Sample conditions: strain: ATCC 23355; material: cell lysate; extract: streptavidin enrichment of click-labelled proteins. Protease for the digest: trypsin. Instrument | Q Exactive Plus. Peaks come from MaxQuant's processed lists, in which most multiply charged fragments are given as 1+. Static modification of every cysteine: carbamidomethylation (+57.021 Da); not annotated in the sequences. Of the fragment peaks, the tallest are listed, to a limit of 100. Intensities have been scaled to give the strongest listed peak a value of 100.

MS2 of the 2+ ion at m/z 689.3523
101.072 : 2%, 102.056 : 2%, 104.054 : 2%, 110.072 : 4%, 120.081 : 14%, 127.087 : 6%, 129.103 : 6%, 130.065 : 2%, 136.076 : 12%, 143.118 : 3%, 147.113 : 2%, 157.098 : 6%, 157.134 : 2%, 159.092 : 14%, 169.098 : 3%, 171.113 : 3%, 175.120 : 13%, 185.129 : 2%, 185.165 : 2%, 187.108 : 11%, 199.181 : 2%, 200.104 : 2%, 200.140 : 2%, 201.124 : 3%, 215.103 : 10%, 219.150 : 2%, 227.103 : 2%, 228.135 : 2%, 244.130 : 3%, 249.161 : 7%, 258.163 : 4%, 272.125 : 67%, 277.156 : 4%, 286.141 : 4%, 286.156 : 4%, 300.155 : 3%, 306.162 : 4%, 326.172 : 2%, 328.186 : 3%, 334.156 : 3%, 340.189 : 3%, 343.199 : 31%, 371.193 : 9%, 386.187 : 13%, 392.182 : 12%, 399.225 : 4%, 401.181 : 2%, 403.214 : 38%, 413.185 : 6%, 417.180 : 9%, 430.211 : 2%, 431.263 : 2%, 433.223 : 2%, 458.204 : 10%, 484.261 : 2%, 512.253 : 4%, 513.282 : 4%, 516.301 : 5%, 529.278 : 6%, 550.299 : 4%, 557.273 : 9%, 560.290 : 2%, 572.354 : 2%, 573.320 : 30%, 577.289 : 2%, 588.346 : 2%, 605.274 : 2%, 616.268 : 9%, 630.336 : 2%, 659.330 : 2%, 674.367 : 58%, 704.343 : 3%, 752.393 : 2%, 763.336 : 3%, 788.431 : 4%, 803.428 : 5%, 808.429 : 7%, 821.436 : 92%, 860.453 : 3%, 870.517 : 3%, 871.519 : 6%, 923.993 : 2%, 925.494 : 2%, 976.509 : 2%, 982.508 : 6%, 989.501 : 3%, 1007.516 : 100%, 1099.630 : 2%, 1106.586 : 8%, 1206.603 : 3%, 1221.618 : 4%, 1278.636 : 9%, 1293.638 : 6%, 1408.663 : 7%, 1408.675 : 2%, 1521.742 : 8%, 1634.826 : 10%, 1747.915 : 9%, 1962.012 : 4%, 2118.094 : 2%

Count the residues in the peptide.
12 residues long.

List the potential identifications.
VGDVWFTGIPMR [almost certain]

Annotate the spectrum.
[(175.120, "y1"), (306.162, "y2"), (403.214, "y3"), (516.301, "y4"), (573.320, "y5"), (674.367, "y6"), (821.436, "y7"), (1007.516, "y8"), (1106.586, "y9"), (1221.618, "y10"), (1278.636, "y11"), (157.098, "b2"), (272.125, "b3"), (371.193, "b4"), (557.273, "b5"), (704.343, "b6"), (386.187, "y3-NH3"), (803.428, "y7-H2O"), (989.501, "y8-H2O"), (129.103, "a2"), (244.130, "a3"), (343.199, "a4"), (529.278, "a5"), (143.118, "internal-GI-CO"), (171.113, "internal-GI"), (187.108, "internal-DV-CO"), (215.103, "internal-DV"), (258.163, "internal-VW-CO"), (286.156, "internal-VW"), (334.156, "internal-WF"), (401.181, "internal-DVW"), (433.223, "internal-VWF"), (458.204, "internal-GDVW"), (104.054, "Imm-M"), (120.081, "Imm-F"), (159.092, "Imm-W")]

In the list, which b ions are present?
b2, b3, b4, b5 and b6.

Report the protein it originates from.
Indolepyruvate decarboxylase (TUM16652_17090, A0ABD0BP98), residues 314 to 325 (other genes whose proteins hold it: 1).

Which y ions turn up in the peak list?
y1, y2, y3, y4, y5, y6, y7, y8, y9, y10 and y11.